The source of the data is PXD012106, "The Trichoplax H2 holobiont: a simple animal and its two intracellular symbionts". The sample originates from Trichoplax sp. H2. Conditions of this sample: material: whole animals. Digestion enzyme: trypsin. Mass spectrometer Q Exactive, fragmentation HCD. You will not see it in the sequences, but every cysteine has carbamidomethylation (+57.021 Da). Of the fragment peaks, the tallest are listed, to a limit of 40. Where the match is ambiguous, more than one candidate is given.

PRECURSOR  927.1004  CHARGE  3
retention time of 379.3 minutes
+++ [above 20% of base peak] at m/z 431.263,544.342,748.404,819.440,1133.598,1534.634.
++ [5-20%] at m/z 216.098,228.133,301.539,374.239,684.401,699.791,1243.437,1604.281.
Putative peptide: ITNDAREDEMDENLSQVAGM(ox)IGNLK (confidence 90%)
Modified residues: oxidation on M20
Molecular formula: C112H187N33O45S2
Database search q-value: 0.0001
Precursor neutral mass: 2778.279 Da
Order not shown by the fragments: I1-L14, S15-V17, G19-M20, N23-K25
Peaks accounted for: 216.10 (int(TN)); 228.13 (int(NL)); 374.24 (y(3)); 431.26 (y(4)); 544.34 (y(5)); 684.40 (y(7)-CH4SO); 748.40 (y(7)); 819.44 (y(8)); 1133.60 (y(11))